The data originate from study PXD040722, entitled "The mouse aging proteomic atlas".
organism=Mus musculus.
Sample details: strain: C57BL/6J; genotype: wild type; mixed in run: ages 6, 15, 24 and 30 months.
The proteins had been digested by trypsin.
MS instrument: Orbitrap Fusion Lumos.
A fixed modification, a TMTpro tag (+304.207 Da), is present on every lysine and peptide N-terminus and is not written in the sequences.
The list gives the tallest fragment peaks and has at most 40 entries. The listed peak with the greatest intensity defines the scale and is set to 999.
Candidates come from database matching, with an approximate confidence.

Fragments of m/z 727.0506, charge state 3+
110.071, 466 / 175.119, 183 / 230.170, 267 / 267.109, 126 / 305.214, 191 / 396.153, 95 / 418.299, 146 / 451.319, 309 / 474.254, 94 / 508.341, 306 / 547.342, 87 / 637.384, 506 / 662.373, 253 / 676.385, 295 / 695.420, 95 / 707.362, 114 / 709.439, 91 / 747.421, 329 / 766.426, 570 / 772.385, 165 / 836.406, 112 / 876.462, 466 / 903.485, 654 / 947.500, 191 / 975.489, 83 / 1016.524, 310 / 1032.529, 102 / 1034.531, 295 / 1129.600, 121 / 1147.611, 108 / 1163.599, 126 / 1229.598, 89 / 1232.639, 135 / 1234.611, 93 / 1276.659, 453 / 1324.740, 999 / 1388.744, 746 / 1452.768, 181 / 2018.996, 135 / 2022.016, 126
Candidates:
  LEEAEASLEHEEGK (high)
Modified residues: only the fixed ones
Mass error: -0.1 ppm
Intensity explained: 64%
Marked peaks:
  903.49 y5
  766.43 y4
  637.38 y3
  110.07 imm. H
  876.46 b5
  1276.66 b9
  747.42 b4
  1016.52 b7-H2O
  451.32 y1
  508.34 y2
  1034.53 b7
  676.39 b3
  305.21 tag ion
  947.50 b6
  418.30 b1
  1232.64 y8
  267.11 int EH
  1129.60 b8-H2O
  707.36 b10²⁺
  836.41 b12²⁺
  1147.61 b8
  1032.53 y6
  396.15 int EHE
  547.34 b2